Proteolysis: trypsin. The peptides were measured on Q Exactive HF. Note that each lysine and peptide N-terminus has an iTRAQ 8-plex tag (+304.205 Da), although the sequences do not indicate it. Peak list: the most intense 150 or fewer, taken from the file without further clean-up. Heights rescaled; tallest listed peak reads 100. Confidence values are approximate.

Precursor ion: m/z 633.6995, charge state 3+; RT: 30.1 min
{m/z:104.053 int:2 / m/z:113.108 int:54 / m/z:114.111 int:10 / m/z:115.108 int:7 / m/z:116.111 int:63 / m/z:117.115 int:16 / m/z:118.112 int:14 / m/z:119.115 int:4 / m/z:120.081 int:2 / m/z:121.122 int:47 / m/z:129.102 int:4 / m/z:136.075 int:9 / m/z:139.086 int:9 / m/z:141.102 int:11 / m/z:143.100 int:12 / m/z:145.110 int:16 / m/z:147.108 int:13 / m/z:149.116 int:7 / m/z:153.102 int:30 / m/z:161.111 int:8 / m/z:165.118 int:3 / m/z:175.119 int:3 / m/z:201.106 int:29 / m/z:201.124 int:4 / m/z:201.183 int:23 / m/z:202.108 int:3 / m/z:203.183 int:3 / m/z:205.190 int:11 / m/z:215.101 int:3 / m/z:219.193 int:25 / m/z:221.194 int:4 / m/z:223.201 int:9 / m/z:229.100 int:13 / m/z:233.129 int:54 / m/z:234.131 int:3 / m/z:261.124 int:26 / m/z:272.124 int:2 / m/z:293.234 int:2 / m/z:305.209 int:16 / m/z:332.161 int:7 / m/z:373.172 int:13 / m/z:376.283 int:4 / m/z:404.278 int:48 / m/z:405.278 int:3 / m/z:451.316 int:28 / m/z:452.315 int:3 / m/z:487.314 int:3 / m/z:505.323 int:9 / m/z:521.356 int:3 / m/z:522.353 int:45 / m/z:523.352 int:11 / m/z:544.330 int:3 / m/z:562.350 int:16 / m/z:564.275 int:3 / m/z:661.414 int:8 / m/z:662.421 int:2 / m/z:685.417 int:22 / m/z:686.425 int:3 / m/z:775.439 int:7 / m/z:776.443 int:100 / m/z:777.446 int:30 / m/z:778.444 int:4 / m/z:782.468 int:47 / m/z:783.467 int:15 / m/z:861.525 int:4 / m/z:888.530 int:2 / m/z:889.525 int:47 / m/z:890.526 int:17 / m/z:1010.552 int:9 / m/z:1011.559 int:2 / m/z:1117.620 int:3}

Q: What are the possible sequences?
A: VTGVDIPMPYAK
Confidence: 0.99

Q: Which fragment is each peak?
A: immonium M (104.053), reporter (113.108), reporter (114.111), reporter (115.108), reporter (116.111), reporter (117.115), reporter (118.112), reporter (119.115), reporter (121.122), immonium Y (136.075), int. PM-28 (201.106), int. PM-28 13C (202.108), int. VD (215.101), int. PM (229.100), int. PY-28 (233.129), int. PY-28 13C (234.131), int. PY (261.124), int. GVD (272.124), intact tag (305.209), int. PYA (332.161), int. TGVD (373.172), a1 (376.283), b1 (404.278), b1 13C (405.278), y1 (451.316), y1 13C (452.315), b2-18 (487.314), b2 (505.323), y2 (522.353), y2 13C (523.352), b3-18 (544.330), b3 (562.350), b4 (661.414), b4 13C (662.421), y3 (685.417), y3 13C (686.425), b5 (776.443), b5 13C (777.446), b5 13C2 (778.444), y4 (782.468), y4 13C (783.467), a6 (861.525), b6 (889.525), b6 13C (890.526), y6 (1010.552), y6 13C (1011.559), b8 (1117.620)